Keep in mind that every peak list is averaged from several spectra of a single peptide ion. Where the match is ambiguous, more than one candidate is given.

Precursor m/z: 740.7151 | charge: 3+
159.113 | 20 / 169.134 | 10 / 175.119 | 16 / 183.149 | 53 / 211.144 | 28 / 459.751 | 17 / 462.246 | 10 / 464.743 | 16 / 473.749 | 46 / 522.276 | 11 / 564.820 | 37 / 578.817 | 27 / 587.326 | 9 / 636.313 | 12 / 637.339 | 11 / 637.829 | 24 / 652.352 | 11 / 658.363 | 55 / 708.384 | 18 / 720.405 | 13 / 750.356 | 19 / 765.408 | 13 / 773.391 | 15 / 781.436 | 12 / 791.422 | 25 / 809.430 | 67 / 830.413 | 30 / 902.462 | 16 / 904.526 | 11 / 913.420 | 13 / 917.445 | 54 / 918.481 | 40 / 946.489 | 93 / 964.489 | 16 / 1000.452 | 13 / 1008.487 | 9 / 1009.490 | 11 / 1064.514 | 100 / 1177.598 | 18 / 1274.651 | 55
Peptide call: RVFAYATHPIFSGN[+0.9840]AANNLR
Match confidence: high
Theoretical neutral mass: 2219.1236 Da
Protein's organism: Escherichia coli
Ion assignments: 175.119 (y1), 587.326 (y5), 658.363 (y6), 773.391 (y7), 830.413 (y8), 917.445 (y9), 1064.514 (y10), 1177.598 (y11), 1274.651 (y12), 637.829 (y12 2+), 708.384 (b6), 809.430 (b7), 946.489 (b8), 473.749 (b8 2+), 522.276 (b9 2+), 578.817 (b10 2+), 652.352 (b11 2+), 791.422 (b7-H2O), 464.743 (b8-H2O 2+), 781.436 (a7), 183.149 (internal PI-CO), 211.144 (internal PI)

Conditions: Sample species: Escherichia coli. Fragmentation by HCD.